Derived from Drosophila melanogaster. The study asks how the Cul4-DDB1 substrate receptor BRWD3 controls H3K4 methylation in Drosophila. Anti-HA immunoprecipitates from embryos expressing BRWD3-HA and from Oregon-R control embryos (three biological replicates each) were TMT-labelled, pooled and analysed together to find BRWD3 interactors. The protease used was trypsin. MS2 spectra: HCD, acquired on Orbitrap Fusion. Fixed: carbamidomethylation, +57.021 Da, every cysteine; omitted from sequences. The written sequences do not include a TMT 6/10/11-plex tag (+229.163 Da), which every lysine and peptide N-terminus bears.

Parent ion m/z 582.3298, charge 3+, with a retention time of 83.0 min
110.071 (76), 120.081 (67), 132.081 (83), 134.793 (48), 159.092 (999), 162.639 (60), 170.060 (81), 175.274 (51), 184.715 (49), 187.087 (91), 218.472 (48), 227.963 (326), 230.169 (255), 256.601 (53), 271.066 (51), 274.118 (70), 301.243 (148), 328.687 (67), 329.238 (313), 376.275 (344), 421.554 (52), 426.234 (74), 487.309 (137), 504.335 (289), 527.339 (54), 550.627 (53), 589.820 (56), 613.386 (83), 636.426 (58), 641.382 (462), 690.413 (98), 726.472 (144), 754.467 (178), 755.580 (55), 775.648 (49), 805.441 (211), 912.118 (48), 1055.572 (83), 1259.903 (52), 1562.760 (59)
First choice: VPTNLWDWQK
Posterior probability: 99%
Mods: only the fixed ones
Molecular formula: C77[13C]8H127N17[15N]2O20
Precursor error: -2.2 ppm
Backbone bonds with an ion: 8 of 9
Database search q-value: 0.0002
Measured neutral mass: 1743.968 Da
Residues the ladder does not order: P2-T3
Interpreted peaks:
- 159.092: W immonium
- 641.382: b4
- 376.275: y1
- 329.238: b1
- 504.335: y2
- 230.169: whole tag
- 805.441: y4
- 754.467: b5
- 301.243: a1
- 726.472: a5
- 487.309: y2-NH3
- 690.413: y3
- 613.386: a4
- 1055.572: b7
- 426.234: int. PTNL
- 527.339: b3